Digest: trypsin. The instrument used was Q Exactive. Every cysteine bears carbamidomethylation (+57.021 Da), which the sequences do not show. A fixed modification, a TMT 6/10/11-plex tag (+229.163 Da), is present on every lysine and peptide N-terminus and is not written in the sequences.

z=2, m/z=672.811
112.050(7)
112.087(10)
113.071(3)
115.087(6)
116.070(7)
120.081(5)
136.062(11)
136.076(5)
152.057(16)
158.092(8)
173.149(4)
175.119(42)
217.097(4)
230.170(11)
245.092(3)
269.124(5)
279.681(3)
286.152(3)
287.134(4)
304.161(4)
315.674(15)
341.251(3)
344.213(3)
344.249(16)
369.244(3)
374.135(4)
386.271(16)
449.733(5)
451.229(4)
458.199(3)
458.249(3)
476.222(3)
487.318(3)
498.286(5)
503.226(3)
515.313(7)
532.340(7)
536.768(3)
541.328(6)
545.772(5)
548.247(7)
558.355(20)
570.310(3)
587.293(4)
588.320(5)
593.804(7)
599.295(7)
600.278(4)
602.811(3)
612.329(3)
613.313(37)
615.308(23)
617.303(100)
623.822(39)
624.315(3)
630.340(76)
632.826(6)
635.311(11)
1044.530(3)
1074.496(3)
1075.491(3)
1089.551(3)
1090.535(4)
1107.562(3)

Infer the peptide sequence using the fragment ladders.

Converting the precursor at m/z 672.811 (2+) to neutral mass gives 1343.607 Da.

Start at 19.018 (water plus a proton) and follow the y series from the C-terminus:
y1 175.119: +156.101 = R
y2 304.161: +129.042 = E
y3 451.229: +147.068 = F
From the last y ion to the intact peptide (MH+): 893.39 = unidentified residues

We read the b series from the N-terminus, starting from a proton (1.007):
b1 386.271: +385.264 = R with the terminal +229.16
b2 515.313: +129.042 = E
b3 630.340: +115.027 = D

Between the cleavages of b 630.340 and y 451.229, by the precursor mass: 264.05 = unidentified residues

The steps fix RED[gap 264.05]FER, where a mass stands for residues that they leave open.

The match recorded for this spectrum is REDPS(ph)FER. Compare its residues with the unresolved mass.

264.05 = PS(ph) (calculated 264.051)
The whole peptide comes to 1343.607 Da, against 1343.607 measured.

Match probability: 0.99
Fragment assignments:
* 112.09 = immonium R-NH3
* 120.08 = immonium F
* 158.09 = y1-NH3
* 175.12 = y1
* 230.17 = cleaved tag
* 286.15 = y2-H2O
* 287.13 = y2-NH3
* 304.16 = y2
* 386.27 = b1
* 451.23 = y3
* 487.32 = a2
* 498.29 = b2-NH3
* 515.31 = b2
* 536.77 = b7-H3PO4++
* 612.33 = b3-H2O
* 613.31 = b3-NH3
* 617.30 = y5-H3PO4
* 623.82 = prec-H3PO4++
* 630.34 = b3